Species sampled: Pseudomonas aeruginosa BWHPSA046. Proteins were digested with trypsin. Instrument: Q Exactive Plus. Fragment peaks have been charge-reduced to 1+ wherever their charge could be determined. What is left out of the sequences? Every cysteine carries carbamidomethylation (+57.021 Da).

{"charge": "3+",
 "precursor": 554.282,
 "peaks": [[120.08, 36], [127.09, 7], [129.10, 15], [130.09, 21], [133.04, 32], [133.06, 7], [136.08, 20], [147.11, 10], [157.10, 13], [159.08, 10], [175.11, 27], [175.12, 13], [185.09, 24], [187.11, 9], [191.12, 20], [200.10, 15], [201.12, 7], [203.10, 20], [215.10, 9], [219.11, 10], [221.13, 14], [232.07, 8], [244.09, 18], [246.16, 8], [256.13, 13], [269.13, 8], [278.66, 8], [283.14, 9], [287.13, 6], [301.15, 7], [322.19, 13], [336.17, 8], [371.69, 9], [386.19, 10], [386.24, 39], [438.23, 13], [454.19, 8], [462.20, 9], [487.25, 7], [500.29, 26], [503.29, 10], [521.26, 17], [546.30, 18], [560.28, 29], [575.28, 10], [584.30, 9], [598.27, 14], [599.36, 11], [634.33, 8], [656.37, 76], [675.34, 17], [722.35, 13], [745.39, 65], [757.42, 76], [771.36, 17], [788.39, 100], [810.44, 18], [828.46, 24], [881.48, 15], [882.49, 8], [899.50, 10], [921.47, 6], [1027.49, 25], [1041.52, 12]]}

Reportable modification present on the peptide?
No modifications to list.

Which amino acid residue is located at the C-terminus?
Lysine (K)

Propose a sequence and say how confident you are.
TTAQSICAATGVNPAAK
Match probability: 0.99
Lower-ranked matches: none close

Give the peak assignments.
* 129.10 = y1-H2O+
* 130.09 = y1-NH3+
* 133.04 = Imm-C(cam)
* 147.11 = y1+
* 175.11 = a2+
* 185.09 = b2-H2O+
* 201.12 = y2-NH3+
* 203.10 = b2+
* 256.13 = b3-H2O+
* 269.13 = internal AQS-H2O
* 283.14 = internal NPA
* 287.13 = internal AQS
* 301.15 = internal TAQ
* 386.24 = y4+
* 500.29 = y5+
* 521.26 = y11-H2O++
* 584.30 = b6-H2O+
* 599.36 = y6+
* 656.37 = y7+
* 757.42 = y8+
* 810.44 = y9-H2O+
* 828.46 = y9+
* 881.48 = y10-H2O+
* 899.50 = y10+
* 1041.52 = y11-H2O+

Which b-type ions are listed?
b2.

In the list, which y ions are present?
y1, y4, y5, y6, y7, y8, y9 and y10.

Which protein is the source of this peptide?
Small ribosomal subunit protein uS13 (rpsM, Q9HWF7), residues 28 to 44.